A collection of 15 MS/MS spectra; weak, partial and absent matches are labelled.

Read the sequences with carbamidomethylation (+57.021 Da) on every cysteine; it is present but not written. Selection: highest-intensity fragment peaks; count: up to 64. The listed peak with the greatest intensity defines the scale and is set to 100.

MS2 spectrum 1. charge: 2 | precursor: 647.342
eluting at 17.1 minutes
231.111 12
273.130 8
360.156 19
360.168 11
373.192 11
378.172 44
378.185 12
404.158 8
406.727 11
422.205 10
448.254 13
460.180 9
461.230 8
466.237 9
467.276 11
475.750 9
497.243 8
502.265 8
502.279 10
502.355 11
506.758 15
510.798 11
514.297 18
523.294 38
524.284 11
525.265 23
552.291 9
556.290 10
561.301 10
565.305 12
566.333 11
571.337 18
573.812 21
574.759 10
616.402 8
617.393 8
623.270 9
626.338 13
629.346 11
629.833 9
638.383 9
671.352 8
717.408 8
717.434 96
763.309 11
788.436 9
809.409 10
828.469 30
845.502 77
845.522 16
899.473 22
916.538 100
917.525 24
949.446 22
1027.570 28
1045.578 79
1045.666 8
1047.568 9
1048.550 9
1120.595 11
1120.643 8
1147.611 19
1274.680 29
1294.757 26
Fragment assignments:
  231.111 b2-H2O
  360.156 b3-H2O
  378.172 b3
  514.297 y9-H2O++
  523.294 y9++
  565.305 y10-NH3++
  573.812 y10++
  717.434 y6
  828.469 y7-NH3
  845.502 y7
  916.538 y8
  949.446 b8
  1027.570 y9-H2O
  1045.578 y9
  1147.611 b10
Potential peptides:
1. FTEAQTDRVVK, firm, 99%
Mods: none

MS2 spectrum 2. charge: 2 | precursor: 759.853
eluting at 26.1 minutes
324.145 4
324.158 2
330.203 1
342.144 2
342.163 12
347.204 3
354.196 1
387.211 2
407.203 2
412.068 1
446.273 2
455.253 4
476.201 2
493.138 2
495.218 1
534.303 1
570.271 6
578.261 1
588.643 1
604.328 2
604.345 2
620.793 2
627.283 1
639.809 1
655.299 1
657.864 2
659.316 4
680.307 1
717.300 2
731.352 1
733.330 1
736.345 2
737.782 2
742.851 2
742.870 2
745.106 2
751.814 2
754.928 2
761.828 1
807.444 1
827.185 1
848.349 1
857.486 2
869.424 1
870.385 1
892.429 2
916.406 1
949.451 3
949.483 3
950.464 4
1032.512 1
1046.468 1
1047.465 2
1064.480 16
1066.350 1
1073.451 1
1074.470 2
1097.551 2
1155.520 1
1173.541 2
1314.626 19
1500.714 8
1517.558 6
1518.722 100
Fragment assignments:
  324.145 b3-H2O
  342.163 b3
  446.273 y4
  570.271 b5
  578.261 b11-NH3++
  604.328 y6
  731.352 y13++
  892.429 y8
  949.451 y9
  1046.468 y10-H2O
  1047.465 y10-NH3
  1064.480 y10
  1073.451 b10
  1314.626 y12
  1518.722 parent
Potential peptides:
1. GFHIDGCQASVEAK, firm, 99%
Mods: only the fixed ones

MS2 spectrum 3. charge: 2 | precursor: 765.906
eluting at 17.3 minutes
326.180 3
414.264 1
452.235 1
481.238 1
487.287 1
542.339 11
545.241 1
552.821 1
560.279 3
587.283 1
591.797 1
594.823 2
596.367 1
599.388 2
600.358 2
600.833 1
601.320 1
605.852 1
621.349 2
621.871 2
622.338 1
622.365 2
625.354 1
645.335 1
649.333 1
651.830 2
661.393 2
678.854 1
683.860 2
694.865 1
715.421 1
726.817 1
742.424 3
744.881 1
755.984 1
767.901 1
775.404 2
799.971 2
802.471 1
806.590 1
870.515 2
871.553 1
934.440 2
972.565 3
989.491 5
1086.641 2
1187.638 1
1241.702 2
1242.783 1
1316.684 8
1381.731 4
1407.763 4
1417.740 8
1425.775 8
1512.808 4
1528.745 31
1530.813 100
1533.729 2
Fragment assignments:
  326.180 b3-H2O
  542.339 y5
  683.860 b13-H2O++
  742.424 y7
  870.515 y8
  989.491 b9
  1187.638 y11
  1316.684 y12
  1417.740 y13
  1530.813 parent
Potential peptides:
1. LTETDTKAEPQGIK, good, 90%
Mods: none

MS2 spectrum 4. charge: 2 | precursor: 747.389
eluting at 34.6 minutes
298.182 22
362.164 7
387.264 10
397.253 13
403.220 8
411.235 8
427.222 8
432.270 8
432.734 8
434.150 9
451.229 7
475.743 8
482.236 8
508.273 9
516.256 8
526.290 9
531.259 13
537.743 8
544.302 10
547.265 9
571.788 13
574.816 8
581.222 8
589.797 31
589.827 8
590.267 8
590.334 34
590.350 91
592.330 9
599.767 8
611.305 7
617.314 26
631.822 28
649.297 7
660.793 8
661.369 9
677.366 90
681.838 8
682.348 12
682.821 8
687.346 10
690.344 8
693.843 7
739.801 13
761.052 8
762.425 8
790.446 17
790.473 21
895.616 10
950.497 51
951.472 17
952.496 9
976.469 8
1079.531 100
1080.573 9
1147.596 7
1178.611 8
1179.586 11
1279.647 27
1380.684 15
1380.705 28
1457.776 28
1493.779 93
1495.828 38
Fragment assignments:
  298.182 b3-H2O
  397.253 b4-H2O
  475.743 y9++
  526.290 b5-H2O
  531.259 y10-H2O++
  544.302 b5
  589.797 y11++
  590.334 y6
  631.822 y12-NH3++
  677.366 y7
  681.838 y13-H2O++
  682.348 y13-NH3++
  790.446 y8
  950.497 y9
  1079.531 y10
  1178.611 y11
  1279.647 y12
  1380.684 y13
  1493.779 parent
Potential peptides:
1. ITTVECLSGTGSLR, firm, 99%
Mods: only the fixed ones

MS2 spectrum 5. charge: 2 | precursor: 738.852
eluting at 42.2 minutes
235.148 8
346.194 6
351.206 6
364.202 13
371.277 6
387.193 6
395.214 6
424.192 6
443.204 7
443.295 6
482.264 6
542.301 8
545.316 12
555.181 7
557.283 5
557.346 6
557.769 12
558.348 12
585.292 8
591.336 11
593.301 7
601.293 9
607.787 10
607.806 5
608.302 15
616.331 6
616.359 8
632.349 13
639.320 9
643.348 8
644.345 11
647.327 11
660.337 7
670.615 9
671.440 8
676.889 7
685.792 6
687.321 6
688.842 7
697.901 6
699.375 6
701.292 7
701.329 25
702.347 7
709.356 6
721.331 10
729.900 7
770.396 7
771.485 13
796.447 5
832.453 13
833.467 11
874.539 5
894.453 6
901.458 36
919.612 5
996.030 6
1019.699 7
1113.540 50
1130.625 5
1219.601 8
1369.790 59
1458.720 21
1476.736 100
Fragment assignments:
  235.148 a2
  607.787 y10++
  701.329 y5
  901.458 y7
  1113.540 y9
Potential peptides:
1. YVTPDSLAEYYR, good, 90%
Mods: none

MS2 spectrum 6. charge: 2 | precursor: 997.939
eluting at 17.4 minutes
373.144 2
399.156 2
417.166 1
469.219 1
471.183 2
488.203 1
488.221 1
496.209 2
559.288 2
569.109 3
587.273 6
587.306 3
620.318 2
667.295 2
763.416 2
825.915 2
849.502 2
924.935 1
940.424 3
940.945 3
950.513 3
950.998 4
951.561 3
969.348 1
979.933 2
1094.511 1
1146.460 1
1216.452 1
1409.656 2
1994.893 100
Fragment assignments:
  399.156 b4-H2O
  417.166 b4
  488.203 b5
  587.273 b6
  620.318 y5
  940.424 y18++
  1146.460 b11
  1994.893 parent
Potential peptides:
1. DTEAAVDAEDESAAEKSEK, good, 90%
Mods: none

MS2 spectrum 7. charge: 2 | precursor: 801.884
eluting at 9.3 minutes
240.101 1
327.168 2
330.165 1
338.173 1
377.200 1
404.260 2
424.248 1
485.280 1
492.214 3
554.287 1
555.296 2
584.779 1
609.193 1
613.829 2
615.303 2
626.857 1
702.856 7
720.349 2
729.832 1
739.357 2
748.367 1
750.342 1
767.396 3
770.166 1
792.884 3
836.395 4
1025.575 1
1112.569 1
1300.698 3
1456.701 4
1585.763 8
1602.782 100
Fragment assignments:
  492.214 b4
  767.396 y6
  792.884 parent-H2O++
  836.395 b7
Potential peptides:
1. AEQYSKEYAEKEK, tentative, 60%

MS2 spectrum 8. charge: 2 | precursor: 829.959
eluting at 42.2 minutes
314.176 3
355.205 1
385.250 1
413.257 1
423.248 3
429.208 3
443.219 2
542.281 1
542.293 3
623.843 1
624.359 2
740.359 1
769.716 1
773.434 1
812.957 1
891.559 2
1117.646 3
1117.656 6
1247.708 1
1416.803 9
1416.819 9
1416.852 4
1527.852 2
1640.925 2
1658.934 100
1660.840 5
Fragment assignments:
  314.176 b3
  542.281 b5
  623.843 y10++
  773.434 y13++
  891.559 y7
  1117.646 y9
  1416.803 y12
  1527.852 y13-H2O
  1658.934 parent
Potential peptides:
1. IEAVEPEKNLITFR, good, 90%
Mods: none

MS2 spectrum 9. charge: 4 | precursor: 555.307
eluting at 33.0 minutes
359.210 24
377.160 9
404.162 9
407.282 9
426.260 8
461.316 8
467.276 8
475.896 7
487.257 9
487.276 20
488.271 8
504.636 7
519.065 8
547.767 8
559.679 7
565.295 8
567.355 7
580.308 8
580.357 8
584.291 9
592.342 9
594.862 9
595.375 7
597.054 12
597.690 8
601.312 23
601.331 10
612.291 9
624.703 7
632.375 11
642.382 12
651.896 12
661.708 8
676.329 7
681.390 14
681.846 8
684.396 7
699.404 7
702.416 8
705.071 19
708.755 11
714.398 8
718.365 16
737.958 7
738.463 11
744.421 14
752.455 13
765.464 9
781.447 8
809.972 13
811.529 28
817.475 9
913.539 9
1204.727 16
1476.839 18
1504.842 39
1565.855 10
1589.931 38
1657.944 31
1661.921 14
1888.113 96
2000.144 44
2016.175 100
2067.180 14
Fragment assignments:
  359.210 y3
  584.291 y5-NH3
  601.312 y5
  714.398 y6
  781.447 y14-NH3++
  1476.839 a14
  1504.842 b14
  1657.944 y15-H2O
  1888.113 y17
  2016.175 y18
Potential peptides:
1. DSQVIPIRRPGTPSLNQSPR, good, 90%
Mods: none

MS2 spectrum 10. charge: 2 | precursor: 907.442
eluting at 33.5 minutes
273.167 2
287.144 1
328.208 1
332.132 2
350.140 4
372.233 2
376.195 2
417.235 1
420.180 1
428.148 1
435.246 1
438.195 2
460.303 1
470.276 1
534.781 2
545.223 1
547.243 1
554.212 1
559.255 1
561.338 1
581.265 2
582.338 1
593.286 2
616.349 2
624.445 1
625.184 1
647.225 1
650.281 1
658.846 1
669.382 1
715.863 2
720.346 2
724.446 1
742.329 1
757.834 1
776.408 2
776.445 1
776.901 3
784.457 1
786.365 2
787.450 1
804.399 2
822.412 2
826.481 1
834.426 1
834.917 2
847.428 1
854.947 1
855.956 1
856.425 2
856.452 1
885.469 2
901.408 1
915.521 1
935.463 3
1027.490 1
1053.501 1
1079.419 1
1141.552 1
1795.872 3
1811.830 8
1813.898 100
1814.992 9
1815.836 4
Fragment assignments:
  350.140 b3
  559.255 b5-H2O
  616.349 y6
  935.463 y9
Potential peptides:
1. FDSINSSKDFGGPSLSR, tentative, 60%

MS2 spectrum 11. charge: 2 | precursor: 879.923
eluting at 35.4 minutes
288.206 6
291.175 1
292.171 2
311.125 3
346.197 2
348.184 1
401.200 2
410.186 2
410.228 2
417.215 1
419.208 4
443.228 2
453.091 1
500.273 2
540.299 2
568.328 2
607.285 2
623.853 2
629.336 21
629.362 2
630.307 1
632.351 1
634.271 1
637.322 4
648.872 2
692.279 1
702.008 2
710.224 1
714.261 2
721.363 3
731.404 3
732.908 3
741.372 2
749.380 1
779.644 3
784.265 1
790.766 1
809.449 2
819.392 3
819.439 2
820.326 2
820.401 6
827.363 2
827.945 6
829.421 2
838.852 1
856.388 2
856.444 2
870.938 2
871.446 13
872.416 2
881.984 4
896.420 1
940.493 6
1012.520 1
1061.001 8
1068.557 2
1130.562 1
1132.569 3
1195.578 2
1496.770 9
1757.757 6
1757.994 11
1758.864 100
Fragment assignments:
  288.206 y2
  401.200 b7-H2O++
  629.336 y5
  634.271 b5
  819.392 b7
  870.938 parent-H2O++
  940.493 y8
  1130.562 b10
  1496.770 y13
  1758.864 parent
Potential peptides:
1. FDFSHGKPVDPEDLR, good, 90%
Mods: none

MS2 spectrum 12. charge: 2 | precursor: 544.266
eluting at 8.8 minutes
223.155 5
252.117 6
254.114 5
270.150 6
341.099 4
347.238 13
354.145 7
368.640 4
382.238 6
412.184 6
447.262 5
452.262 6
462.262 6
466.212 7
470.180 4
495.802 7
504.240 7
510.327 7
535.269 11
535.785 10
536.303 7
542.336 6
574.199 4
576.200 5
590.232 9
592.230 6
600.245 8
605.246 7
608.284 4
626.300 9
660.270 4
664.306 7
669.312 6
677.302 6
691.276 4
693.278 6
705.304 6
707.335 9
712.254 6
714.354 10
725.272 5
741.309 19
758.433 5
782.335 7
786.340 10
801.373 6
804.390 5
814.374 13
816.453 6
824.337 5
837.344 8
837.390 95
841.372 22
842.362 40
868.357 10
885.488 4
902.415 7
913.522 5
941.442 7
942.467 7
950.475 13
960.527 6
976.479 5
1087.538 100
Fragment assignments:
  254.114 b5-H2O++
  347.238 y3
  462.262 y4
  535.269 parent-H2O++
  741.309 b7
  837.390 y8
  842.362 b8
  950.475 y9
  1087.538 parent
Potential peptides:
1. HIGGCTDTVK, firm, 99%
Mods: only the fixed ones

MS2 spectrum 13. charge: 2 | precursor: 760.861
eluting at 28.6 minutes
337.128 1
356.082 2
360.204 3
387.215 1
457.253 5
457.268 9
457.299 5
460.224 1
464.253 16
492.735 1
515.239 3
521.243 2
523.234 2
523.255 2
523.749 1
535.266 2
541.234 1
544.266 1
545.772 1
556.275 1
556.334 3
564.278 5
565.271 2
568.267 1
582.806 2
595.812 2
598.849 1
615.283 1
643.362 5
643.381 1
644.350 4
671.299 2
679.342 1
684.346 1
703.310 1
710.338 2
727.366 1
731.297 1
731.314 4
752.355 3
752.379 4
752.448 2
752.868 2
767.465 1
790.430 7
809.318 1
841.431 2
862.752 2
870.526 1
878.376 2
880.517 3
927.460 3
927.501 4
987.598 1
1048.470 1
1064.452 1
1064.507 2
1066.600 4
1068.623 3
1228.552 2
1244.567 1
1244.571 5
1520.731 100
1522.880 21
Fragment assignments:
  360.204 y3
  457.253 y4
  556.275 y10-H2O++
  565.271 y10++
  643.362 y6
  703.310 a6
  731.297 b6
  752.355 parent-NH3++
  790.430 y7
  878.376 b7
  1064.452 b9
  1244.567 y11
Potential peptides:
1. YIDSDHFSVPQGR, good, 90%
Mods: none

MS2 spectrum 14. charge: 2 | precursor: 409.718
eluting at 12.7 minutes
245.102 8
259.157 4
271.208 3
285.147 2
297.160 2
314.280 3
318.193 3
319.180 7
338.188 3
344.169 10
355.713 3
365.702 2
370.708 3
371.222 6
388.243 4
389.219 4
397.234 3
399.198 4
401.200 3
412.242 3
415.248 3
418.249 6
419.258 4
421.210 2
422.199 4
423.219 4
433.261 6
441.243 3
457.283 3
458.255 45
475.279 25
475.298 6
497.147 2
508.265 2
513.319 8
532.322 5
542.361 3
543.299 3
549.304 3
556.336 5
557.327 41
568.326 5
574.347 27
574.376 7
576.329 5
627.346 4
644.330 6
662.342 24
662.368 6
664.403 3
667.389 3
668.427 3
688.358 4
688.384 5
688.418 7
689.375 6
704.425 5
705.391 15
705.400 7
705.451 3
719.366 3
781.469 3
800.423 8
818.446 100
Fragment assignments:
  245.102 b2
  344.169 b3
  371.222 y3-NH3
  388.243 y3
  458.255 y4-NH3
  475.279 y4
  556.336 y5-H2O
  557.327 y5-NH3
  574.347 y5
  644.330 b6
  688.358 y6-NH3
  705.391 y6
  818.446 parent
Potential peptides:
1. (ac)-AMVSGRR, firm, 99%
Mods: acetylation on the N-terminus

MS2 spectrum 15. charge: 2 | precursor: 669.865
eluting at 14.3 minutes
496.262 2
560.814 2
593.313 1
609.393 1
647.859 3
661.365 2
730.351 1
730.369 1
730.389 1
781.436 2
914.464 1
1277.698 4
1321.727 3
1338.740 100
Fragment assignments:
  609.393 y5
  661.365 parent-NH3++
  730.351 b7
  781.436 y7
  914.464 b9
Potential peptides:
1. TTAQRGDALHIR, good, 90%
Mods: none

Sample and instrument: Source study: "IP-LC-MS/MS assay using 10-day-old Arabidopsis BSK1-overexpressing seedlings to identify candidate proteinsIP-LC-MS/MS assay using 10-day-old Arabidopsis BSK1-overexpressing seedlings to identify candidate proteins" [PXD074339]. The origin of the sample is Arabidopsis thaliana. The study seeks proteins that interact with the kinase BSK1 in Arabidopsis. Seedling proteins extracted in sucrose/Tris buffer, anti-GFP magnetic bead immunoprecipitation, DTT reduction, iodoacetamide alkylation, trypsin digestion; Easy-nLC 1200 coupled to timsTOF Pro LC-MS/MS. Recorded for this sample: material: seedlings; time: 10 days; extract: anti-GFP immunoprecipitation. The proteins underwent trypsin digestion. Fragmentation: CID; instrument: timsTOF Pro.